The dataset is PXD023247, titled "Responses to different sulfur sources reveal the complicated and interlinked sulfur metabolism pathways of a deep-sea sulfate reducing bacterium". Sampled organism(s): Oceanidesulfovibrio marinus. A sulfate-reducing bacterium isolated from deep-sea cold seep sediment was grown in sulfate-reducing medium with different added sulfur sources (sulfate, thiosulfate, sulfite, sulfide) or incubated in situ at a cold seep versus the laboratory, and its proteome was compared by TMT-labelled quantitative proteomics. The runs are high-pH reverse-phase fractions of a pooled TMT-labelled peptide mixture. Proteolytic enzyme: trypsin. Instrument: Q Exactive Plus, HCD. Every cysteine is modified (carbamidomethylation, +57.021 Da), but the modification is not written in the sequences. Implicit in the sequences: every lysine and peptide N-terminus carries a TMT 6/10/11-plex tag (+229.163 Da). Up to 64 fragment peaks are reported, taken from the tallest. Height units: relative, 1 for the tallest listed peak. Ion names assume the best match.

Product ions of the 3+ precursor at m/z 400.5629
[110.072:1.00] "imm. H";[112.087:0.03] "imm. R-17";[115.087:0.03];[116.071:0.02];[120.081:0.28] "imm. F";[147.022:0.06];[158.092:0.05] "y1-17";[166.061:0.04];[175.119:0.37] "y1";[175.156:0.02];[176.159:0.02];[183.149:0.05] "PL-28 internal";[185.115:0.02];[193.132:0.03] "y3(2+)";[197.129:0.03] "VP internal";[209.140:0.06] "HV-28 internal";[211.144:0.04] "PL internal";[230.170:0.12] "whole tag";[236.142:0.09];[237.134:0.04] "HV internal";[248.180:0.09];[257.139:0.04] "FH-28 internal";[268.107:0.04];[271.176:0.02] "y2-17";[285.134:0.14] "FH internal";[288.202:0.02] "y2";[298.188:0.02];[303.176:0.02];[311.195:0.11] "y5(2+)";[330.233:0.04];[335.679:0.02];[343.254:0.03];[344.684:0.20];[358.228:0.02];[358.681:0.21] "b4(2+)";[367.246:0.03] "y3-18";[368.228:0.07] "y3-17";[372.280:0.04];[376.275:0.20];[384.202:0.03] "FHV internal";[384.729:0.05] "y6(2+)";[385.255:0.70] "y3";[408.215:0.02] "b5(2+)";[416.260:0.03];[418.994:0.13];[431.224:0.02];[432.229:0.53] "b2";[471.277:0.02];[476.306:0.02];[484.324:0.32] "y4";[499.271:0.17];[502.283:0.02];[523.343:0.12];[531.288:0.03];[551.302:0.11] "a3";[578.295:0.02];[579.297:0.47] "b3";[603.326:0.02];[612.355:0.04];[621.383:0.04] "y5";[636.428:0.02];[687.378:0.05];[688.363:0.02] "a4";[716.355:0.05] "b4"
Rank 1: SDFHVPLR, probability 0.99
Modified residues: only the fixed ones | Formula: C52[13C]4H87N14[15N]O14 | Calculated mass: 1198.6661 Da | Intensity explained: 75% | Backbone bonds with an ion: 6 of 7 | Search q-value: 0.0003 | Protein's organism: Oceanidesulfovibrio marinus | Neutral mass: 1198.667 Da | Order not shown by the fragments: S1-D2